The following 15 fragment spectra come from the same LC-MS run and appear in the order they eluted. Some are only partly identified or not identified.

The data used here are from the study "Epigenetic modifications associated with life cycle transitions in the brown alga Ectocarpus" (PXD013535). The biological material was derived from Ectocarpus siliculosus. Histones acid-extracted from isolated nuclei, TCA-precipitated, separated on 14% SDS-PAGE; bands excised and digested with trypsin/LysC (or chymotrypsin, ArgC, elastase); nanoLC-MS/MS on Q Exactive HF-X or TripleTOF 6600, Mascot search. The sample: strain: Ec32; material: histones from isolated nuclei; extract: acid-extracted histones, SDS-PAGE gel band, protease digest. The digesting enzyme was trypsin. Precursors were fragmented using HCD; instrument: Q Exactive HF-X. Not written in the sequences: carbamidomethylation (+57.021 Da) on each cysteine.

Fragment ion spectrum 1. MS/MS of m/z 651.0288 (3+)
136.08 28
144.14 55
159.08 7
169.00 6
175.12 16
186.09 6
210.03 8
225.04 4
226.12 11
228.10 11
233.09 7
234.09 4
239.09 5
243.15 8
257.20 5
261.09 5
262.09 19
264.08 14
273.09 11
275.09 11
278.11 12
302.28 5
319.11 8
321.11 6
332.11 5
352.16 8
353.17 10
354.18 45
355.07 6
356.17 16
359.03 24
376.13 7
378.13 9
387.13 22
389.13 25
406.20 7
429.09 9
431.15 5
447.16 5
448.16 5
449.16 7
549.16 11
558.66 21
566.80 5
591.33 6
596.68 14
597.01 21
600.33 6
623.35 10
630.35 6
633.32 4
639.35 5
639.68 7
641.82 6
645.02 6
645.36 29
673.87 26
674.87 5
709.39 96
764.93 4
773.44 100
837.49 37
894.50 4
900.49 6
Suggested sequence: YNKKATLSSREVQTAVR, confident, 99%
Precursor error: -0.1 ppm | Bond coverage: 8 of 16 | Residues the ladder does not order: S8-V16
Matched peaks: 175.12 (y1), 566.80 (y10++), 623.35 (y11++), 673.87 (y12++), 709.39 (y13++), 773.44 (y14++), 837.49 (y15++), 558.66 (y15+++), 894.50 (y16++), 596.68 (y16+++), 278.11 (b2), 406.20 (b3), 764.93 (y14-NH3++), 261.09 (b2-NH3), 645.02 (prec-H2O+++), 645.36 (prec-NH3+++), 243.15 (NK internal), 257.20 (KK internal), 136.08 (Imm-Y), 597.01 (y16+++ isotope)

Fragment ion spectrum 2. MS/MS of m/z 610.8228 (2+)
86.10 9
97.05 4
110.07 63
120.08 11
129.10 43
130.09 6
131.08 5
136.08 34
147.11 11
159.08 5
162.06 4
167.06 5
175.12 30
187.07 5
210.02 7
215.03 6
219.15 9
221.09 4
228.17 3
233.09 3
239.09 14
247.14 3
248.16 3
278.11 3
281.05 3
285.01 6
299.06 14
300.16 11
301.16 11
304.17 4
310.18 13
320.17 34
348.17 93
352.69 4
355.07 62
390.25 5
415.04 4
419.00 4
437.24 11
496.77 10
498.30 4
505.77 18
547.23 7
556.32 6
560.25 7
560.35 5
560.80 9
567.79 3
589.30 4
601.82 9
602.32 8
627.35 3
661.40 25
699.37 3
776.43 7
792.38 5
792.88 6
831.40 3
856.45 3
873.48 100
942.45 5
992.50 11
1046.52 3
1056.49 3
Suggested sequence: (pyro)-QVHPDTGISKR, confident, 99%
Precursor error: +0.1 ppm | Bond coverage: 7 of 10 | Residues the ladder does not order: Q1-V2, G7-I8, S9-K10
Matched peaks: 175.12 (y1), 390.25 (y3), 560.35 (y5), 661.40 (y6), 776.43 (y7), 873.48 (y8), 437.24 (y8++), 505.77 (y9++), 348.17 (b3), 560.25 (b5), 831.40 (b8), 1046.52 (b10), 856.45 (y8-NH3), 496.77 (y9-H2O++), 320.17 (a3), 131.08 (TG-CO internal), 159.08 (TG internal), 86.10 (Imm-L/I), 110.07 (Imm-H)

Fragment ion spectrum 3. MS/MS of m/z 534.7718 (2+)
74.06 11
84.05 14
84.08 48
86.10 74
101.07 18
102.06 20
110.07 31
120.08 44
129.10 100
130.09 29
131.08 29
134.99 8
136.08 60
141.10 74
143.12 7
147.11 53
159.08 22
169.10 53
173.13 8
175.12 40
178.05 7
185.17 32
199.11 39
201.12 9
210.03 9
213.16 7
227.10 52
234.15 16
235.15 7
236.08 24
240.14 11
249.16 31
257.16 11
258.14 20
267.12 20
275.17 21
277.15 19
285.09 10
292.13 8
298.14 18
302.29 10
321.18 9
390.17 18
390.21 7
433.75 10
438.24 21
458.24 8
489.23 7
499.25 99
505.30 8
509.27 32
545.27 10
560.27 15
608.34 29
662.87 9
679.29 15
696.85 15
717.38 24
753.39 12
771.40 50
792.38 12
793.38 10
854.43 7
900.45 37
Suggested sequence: APEYVAYQK, confident, 99%
Precursor error: +0.3 ppm | Bond coverage: 8 of 8 | Residues the ladder does not order: none
Matched peaks: 147.11 (y1), 275.17 (y2), 438.24 (y3), 509.27 (y4), 608.34 (y5), 771.40 (y6), 900.45 (y7), 499.25 (y8++), 169.10 (b2), 298.14 (b3), 560.27 (b5), 129.10 (y1-H2O), 130.09 (y1-NH3), 257.16 (y2-H2O), 258.14 (y2-NH3), 141.10 (a2), 390.17 (PEY internal), 489.23 (PEYV internal), 84.05 (Imm-E-H2O), 84.08 (Imm-K-NH3), 101.07 (Imm-Q), 102.06 (Imm-E), 136.08 (Imm-Y)

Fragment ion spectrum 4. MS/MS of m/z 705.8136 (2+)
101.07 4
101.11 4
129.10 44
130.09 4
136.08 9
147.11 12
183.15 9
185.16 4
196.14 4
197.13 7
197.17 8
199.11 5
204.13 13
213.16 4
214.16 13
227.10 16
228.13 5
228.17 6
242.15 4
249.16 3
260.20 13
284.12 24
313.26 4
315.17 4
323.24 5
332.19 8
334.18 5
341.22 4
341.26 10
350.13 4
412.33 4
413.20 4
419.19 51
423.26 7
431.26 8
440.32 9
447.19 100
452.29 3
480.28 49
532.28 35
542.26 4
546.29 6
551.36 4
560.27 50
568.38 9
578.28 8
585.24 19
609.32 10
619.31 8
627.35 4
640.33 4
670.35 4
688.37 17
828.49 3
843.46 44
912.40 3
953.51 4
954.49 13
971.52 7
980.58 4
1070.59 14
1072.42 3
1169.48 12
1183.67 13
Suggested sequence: QLPCESDAEYAK, probable, 90%
Precursor error: -0.5 ppm | Bond coverage: 4 of 11 | Residues the ladder does not order: Q1-L2, E5-A11
Matched peaks: 147.11 (y1), 912.40 (y8), 1072.42 (y9), 1169.48 (y10), 585.24 (y10++), 242.15 (b2), 129.10 (y1-H2O), 130.09 (y1-NH3), 101.07 (a1), 214.16 (a2), 101.11 (Imm-K), 136.08 (Imm-Y)
Likely co-fragmented peptide: KVIVQPTVDVQGK [z=2] - 204.13 (y2), 228.17 (b2), 332.19 (y3), 341.26 (b3), 431.26 (y4), 440.32 (b4), 546.29 (y5), 568.38 (b5), 843.46 (y8), 980.58 (b9), 1070.59 (y10), 1183.67 (y11)

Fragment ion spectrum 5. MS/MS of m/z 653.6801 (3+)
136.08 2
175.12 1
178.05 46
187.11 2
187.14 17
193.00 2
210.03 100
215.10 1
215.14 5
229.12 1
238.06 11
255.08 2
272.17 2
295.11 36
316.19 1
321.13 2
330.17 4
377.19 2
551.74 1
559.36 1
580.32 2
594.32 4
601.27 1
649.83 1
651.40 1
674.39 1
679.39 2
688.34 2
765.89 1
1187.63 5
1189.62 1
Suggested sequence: TITLDVEPSDTIDGVKQK, probable, 90%
Precursor error: -1.2 ppm | Bond coverage: 6 of 17 | Residues the ladder does not order: T1-I2, D5-E7, P8-I12, G14-K18
Matched peaks: 559.36 (y5), 674.39 (y6), 1187.63 (y11), 594.32 (y11++), 765.89 (y14++), 215.14 (b2), 316.19 (b3), 649.83 (y12-H2O++), 187.14 (a2)

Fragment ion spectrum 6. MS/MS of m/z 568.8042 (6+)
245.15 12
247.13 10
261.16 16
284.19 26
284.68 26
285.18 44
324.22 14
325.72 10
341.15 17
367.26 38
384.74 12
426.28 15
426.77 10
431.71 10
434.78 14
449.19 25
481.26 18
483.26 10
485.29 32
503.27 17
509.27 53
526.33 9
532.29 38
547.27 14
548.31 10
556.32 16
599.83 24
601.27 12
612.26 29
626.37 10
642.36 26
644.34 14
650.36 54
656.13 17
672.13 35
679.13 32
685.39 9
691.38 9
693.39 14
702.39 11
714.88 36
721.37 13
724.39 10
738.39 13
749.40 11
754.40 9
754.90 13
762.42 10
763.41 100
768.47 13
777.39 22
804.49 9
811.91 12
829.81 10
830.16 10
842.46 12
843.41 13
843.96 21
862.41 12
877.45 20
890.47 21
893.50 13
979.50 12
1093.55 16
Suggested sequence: IFPGGEIQFLHPKDGVFPETSNEGRVPVGKR, probable, 90%
Precursor error: +0.9 ppm | Bond coverage: 7 of 30 | Residues the ladder does not order: I1-F2, P3-F17, N22-E23, G24-R31
Matched peaks: 434.78 (y8++), 556.32 (y10++), 599.83 (y11++), 650.36 (y12++), 714.88 (y13++), 763.41 (y14++), 509.27 (y14+++), 261.16 (b2), 754.40 (y14-H2O++), 754.90 (y14-NH3++), 724.39 (b13-NH3++), 341.15 (PGGE internal), 644.34 (PKDGVF internal)

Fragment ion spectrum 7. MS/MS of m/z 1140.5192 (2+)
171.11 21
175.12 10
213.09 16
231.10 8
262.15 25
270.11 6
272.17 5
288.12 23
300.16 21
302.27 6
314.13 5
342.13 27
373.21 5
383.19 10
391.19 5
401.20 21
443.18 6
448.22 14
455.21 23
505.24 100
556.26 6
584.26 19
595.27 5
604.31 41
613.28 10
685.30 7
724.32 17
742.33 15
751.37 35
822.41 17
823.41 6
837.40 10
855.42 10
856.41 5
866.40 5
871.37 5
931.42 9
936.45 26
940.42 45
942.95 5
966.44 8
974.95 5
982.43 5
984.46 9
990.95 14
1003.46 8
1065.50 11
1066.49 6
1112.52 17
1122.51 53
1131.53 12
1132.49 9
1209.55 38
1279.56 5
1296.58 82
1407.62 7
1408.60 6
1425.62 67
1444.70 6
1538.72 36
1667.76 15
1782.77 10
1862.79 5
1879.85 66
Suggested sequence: IGETPDELESSGENAFVGGESR, confident, 99%
Precursor error: +2.1 ppm | Bond coverage: 20 of 21 | Residues the ladder does not order: I1-G2
Matched peaks: 175.12 (y1), 262.15 (y2), 391.19 (y3), 448.22 (y4), 505.24 (y5), 604.31 (y6), 751.37 (y7), 822.41 (y8), 936.45 (y9), 1065.50 (y10), 1122.51 (y11), 1209.55 (y12), 1296.58 (y13), 1425.62 (y14), 1538.72 (y15), 1667.76 (y16), 1782.77 (y17), 1879.85 (y18), 940.42 (y18++), 990.95 (y19++), 171.11 (b2), 300.16 (b3), 401.20 (b4), 613.28 (b6), 742.33 (b7), 855.42 (b8), 984.46 (b9), 1279.56 (y13-NH3), 1407.62 (y14-H2O), 1408.60 (y14-NH3), 931.42 (y18-H2O++), 982.43 (y19-NH3++), 383.19 (b4-H2O), 595.27 (b6-H2O), 724.32 (b7-H2O), 837.40 (b8-H2O), 966.44 (b9-H2O), 373.21 (a4), 213.09 (PD internal), 231.10 (ET internal), 270.11 (GET-H2O internal), 288.12 (GET internal), 314.13 (TPD internal), 342.13 (PDE internal), 443.18 (ETPD internal), 455.21 (PDEL internal), 584.26 (PDELE internal)

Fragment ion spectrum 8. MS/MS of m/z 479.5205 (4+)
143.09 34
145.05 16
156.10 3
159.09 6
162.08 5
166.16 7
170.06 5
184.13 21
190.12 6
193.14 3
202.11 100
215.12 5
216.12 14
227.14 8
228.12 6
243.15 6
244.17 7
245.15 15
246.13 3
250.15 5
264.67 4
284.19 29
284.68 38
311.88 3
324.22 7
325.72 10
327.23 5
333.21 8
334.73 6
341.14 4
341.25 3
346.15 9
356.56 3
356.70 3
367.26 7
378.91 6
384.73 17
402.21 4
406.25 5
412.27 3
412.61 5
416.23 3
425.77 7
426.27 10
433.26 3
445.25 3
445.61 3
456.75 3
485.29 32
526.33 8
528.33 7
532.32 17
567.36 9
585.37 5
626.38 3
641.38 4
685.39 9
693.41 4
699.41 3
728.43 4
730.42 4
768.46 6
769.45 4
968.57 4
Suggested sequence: IYRIFPGGEIQFLHPK, probable, 90%
Precursor error: +0.7 ppm | Bond coverage: 4 of 15 | Residues the ladder does not order: I1-R3, I4-F5, P6-Q11, F12-H14, P15-K16
Matched peaks: 244.17 (y2), 641.38 (y5), 433.26 (b3), 693.41 (b5), 227.14 (y2-NH3), 416.23 (b3-NH3), 528.33 (b4-H2O), 264.67 (b4-H2O++)

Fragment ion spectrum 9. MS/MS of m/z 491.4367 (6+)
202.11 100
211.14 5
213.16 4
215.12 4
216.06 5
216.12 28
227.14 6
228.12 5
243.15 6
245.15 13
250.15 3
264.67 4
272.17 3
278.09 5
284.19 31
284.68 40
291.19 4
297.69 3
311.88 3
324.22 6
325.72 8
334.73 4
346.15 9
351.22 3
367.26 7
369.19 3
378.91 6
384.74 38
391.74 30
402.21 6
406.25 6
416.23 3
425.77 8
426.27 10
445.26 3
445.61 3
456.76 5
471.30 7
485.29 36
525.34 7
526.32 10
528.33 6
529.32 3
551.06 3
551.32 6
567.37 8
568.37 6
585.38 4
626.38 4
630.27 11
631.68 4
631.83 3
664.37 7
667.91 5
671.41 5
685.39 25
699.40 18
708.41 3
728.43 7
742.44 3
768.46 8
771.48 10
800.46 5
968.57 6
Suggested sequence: AKEEGDLPLVGYKEPKEFIESLAKPR, possible, 60%
Matched peaks: 272.17 (y2), 471.30 (y4), 671.41 (y6), 800.46 (y7), 664.37 (y17+++), 630.27 (b6), 567.37 (y5-NH3), 284.19 (y5-NH3++), 699.40 (y12-NH3++)

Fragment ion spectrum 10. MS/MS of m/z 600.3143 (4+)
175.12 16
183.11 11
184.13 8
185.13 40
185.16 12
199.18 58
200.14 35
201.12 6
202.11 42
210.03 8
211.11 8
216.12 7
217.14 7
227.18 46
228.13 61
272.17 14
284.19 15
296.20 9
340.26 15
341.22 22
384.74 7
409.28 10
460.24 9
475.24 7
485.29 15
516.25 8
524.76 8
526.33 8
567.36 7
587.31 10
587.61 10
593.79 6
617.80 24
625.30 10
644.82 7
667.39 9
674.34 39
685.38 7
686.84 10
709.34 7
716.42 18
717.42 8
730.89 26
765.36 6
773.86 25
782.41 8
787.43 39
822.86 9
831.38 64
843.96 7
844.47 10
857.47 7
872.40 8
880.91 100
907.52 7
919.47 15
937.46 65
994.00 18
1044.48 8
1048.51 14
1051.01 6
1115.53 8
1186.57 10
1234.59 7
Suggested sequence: AILNIIVDEEDREGDKINWR, confident, 99%
Precursor error: -0.3 ppm | Bond coverage: 13 of 19 | Residues the ladder does not order: A1-I2, R12-D15, K16-I17, N18-W19
Matched peaks: 175.12 (y1), 475.24 (y3), 716.42 (y5), 587.31 (y9++), 644.82 (y10++), 709.34 (y11++), 773.86 (y12++), 516.25 (y12+++), 831.38 (y13++), 880.91 (y14++), 587.61 (y14+++), 937.46 (y15++), 625.30 (y15+++), 994.00 (y16++), 1051.01 (y17++), 185.13 (b2), 765.36 (y12-NH3++), 822.86 (y13-NH3++), 872.40 (y14-NH3++), 341.22 (ILN internal)
Likely co-fragmented peptide: LLLILWEHDHEIIR [z=3] - 227.18 (b2), 340.26 (b3), 667.39 (y5), 782.41 (y6), 919.47 (y7), 1048.51 (y8), 1234.59 (y9)

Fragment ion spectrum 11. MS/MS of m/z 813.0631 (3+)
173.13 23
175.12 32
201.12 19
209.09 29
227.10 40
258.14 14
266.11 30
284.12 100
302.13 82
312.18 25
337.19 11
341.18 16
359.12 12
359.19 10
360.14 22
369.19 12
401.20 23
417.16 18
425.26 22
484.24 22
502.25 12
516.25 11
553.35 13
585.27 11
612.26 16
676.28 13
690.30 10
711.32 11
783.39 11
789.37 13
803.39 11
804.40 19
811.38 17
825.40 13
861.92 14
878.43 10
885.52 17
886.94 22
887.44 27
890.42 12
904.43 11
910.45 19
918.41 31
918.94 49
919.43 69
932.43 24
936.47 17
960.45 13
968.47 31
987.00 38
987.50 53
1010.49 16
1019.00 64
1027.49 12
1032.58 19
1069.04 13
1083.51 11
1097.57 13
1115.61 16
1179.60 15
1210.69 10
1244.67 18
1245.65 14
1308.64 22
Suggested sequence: (ac)-TTGVTVNDEAVEM(ox)FNAFKLHR, confident, 99%
Precursor error: -2.8 ppm | Bond coverage: 14 of 20 | Residues the ladder does not order: T1-G3, E9-V11, N15-F17
Matched peaks: 175.12 (y1), 312.18 (y2), 425.26 (y3), 553.35 (y4), 885.52 (y7), 1032.58 (y8), 1179.60 (y9), 1308.64 (y10), 804.40 (y13++), 861.92 (y14++), 918.94 (y15++), 968.47 (y16++), 1019.00 (y17++), 302.13 (b3), 401.20 (b4), 502.25 (b5), 1115.61 (y9-CH4SO), 886.94 (y15-CH4SO++), 936.47 (y16-CH4SO++), 987.00 (y17-CH4SO++), 1010.49 (y17-NH3++), 227.10 (b2-H2O), 284.12 (b3-H2O), 484.24 (b5-H2O), 173.13 (VT-CO internal), 201.12 (VT internal), 258.14 (TGV internal), 359.12 (NDE internal), 359.19 (TGVT internal), 887.44 (y15-CH4SO++ isotope), 987.50 (y17-CH4SO++ isotope)

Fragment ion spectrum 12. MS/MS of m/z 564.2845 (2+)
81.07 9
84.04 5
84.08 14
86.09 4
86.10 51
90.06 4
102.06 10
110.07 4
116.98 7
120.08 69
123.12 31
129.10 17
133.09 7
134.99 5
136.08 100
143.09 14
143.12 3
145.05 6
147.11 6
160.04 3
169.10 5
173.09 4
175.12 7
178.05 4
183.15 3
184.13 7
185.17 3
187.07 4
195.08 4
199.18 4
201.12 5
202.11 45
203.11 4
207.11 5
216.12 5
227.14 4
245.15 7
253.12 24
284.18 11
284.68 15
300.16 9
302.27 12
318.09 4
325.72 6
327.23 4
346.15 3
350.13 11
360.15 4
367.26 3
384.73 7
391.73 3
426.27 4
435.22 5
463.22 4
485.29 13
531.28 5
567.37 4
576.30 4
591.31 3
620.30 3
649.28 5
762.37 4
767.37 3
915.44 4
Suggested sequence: YADIIEGLYA, confident, 99%
Precursor error: -0.2 ppm | Bond coverage: 6 of 9 | Residues the ladder does not order: Y1-D3, E6-G7
Matched peaks: 90.06 (y1), 253.12 (y2), 350.13 (b3), 463.22 (b4), 576.30 (b5), 762.37 (b7), 207.11 (a2), 435.22 (a4), 300.16 (ADI internal), 84.04 (Imm-E-H2O), 86.10 (Imm-L/I), 102.06 (Imm-E), 136.08 (Imm-Y)

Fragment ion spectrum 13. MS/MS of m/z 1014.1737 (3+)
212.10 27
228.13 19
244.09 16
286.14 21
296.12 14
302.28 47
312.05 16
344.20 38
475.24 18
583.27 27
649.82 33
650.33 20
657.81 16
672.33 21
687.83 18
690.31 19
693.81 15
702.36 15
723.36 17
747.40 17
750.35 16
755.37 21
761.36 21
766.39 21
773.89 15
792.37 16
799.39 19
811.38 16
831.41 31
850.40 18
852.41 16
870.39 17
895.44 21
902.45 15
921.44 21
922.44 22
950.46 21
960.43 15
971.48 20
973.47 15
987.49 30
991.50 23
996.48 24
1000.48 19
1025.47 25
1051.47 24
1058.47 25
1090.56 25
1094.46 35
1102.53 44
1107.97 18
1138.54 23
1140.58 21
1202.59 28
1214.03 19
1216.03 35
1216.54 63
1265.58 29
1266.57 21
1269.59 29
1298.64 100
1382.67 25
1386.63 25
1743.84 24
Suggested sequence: GLDVKDISYVINYDFPVDGVENYIHR, probable, 90%
Precursor error: +0.5 ppm | Bond coverage: 9 of 25 | Residues the ladder does not order: G1-D3, V4-Y9, I11-D14, P16-V17, G19-V20, N22-R26
Matched peaks: 702.36 (y5), 831.41 (y6), 987.49 (y8), 1102.53 (y9), 1298.64 (y11), 649.82 (y11++), 723.36 (y12++), 286.14 (b3), 991.50 (b9), 1090.56 (b10), 973.47 (b9-H2O), 650.33 (b12-H2O++)

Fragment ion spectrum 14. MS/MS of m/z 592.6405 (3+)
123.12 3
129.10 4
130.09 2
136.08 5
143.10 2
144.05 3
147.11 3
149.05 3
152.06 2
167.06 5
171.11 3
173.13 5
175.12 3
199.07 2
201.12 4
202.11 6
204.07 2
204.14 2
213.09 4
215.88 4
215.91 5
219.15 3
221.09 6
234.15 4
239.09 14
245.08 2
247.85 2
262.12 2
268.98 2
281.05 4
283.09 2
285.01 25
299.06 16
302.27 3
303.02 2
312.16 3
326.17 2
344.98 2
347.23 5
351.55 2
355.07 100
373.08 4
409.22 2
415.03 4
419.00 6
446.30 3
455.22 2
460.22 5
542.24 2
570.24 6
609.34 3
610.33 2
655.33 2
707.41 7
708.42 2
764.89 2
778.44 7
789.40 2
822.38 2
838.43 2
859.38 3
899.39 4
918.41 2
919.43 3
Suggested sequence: LSEPDIEDVANFVLSK, confident, 99%
Precursor error: +0.4 ppm | Bond coverage: 10 of 15 | Residues the ladder does not order: L1-S2, E3-D5, E7-D8, N11-F12
Matched peaks: 147.11 (y1), 234.15 (y2), 347.23 (y3), 446.30 (y4), 707.41 (y6), 778.44 (y7), 201.12 (b2), 542.24 (b5), 655.33 (b6), 899.39 (b8), 129.10 (y1-H2O), 130.09 (y1-NH3), 609.34 (y11-NH3++), 312.16 (b3-H2O), 409.22 (b4-H2O), 173.13 (a2)

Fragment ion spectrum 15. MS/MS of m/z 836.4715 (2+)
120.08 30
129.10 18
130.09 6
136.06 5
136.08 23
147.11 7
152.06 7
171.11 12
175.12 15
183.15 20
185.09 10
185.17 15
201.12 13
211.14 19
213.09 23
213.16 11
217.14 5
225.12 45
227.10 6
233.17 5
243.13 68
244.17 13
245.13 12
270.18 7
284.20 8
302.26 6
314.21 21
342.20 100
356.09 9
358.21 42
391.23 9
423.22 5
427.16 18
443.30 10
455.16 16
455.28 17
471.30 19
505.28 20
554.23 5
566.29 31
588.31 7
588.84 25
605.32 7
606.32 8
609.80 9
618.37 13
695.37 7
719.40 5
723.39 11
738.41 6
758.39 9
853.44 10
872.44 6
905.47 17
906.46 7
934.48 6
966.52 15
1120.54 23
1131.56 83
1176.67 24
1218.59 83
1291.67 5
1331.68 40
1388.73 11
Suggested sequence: LGLPDPILDFTVFPK, probable, 90%
Precursor error: +0.1 ppm | Bond coverage: 9 of 14 | Residues the ladder does not order: L1-G2, P4-D5, P6-I7, F10-V12
Matched peaks: 147.11 (y1), 244.17 (y2), 391.23 (y3), 738.41 (y6), 853.44 (y7), 966.52 (y8), 1176.67 (y10), 588.84 (y10++), 1388.73 (y12), 171.11 (b2), 284.20 (b3), 129.10 (y1-H2O), 130.09 (y1-NH3), 120.08 (Imm-F)